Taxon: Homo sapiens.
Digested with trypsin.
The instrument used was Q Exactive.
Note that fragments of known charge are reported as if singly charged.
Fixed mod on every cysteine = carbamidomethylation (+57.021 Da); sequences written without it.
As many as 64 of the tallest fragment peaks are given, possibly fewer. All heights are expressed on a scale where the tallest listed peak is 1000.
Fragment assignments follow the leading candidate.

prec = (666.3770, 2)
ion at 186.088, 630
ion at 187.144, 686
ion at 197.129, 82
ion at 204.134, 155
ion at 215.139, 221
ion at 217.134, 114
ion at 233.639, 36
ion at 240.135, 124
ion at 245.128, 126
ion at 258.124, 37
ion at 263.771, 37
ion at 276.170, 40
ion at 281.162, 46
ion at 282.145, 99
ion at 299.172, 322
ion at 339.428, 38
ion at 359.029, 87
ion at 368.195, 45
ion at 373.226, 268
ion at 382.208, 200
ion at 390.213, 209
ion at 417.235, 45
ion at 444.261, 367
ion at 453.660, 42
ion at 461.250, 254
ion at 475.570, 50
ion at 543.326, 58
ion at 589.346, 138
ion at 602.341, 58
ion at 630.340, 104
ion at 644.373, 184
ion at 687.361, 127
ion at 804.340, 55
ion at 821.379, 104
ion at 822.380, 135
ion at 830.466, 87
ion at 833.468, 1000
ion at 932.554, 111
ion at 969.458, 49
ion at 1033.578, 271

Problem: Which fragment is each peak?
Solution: 833.468 y7, 187.144 int IT-CO, 186.088 b2, 444.261 int PFKA, 299.172 b3, 1033.578 y9, 373.226 int PFK, 461.250 y4, 215.139 int IT, 390.213 y3, 382.208 b4-H2O, 204.134 y2, 589.346 y5, 687.361 int PFKAWG, 245.128 int PF, 217.134 int PF-CO, 630.340 int PFKAW, 282.145 b3-NH3, 197.129 int VP, 281.162 b3-H2O, 417.235 y7^2, 276.170 int FK, 258.124 int AW

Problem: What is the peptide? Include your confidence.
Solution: NAITVPFKAWGK, 0.99